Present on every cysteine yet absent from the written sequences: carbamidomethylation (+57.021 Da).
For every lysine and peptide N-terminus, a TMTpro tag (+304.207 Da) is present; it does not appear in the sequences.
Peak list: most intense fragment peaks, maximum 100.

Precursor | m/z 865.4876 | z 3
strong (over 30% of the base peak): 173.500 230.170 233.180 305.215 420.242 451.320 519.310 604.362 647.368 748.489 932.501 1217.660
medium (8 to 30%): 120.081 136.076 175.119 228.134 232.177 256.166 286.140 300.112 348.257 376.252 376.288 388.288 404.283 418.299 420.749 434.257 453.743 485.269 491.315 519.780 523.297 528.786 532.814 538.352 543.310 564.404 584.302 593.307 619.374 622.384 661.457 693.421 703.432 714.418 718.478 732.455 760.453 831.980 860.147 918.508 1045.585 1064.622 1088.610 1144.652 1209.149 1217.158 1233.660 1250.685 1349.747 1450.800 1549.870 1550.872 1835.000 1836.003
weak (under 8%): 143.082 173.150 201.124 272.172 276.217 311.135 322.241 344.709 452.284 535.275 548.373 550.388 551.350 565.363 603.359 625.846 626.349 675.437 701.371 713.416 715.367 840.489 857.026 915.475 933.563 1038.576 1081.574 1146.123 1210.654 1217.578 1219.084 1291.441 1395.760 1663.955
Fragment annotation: 451.320 y1; 538.352 y2; 748.489 y4; 1064.622 y6; 532.814 y6++; 1250.685 y8; 625.846 y8++; 1349.747 y9; 1450.800 y10; 1549.870 y11; 831.980 y12++; 1835.000 y14; 1038.576 y16++; 420.242 b1; 519.310 b2; 647.368 b3; 760.453 b4; 932.501 b6; 1045.585 b7; 1144.652 b8; 1233.660 y8-NH3; 915.475 b6-NH3; 491.315 a2; 619.374 a3; 732.455 a4; 286.140 internal IGD; 305.215 cleaved tag; 626.349 y8++ isotope; 1550.872 y11 isotope; 1836.003 y14 isotope
Interpretation: DVQIGDIVTVGECRPLSK
Confidence: 0.99
Next best: none in contention
Precursor error: +0.6 ppm; Matched intensity: 45%; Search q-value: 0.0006; Neutral mass: 2593.441 Da; Residues the ladder does not order: G5-D6, G11-E12, C13-R14, P15-L16

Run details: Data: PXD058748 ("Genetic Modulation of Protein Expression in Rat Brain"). The sample was prepared from Rattus norvegicus. Experimental condition: material: whole brain. Protein digestion was performed with trypsin. Mass spectrometer: Orbitrap Fusion. Fragmentation method: HCD.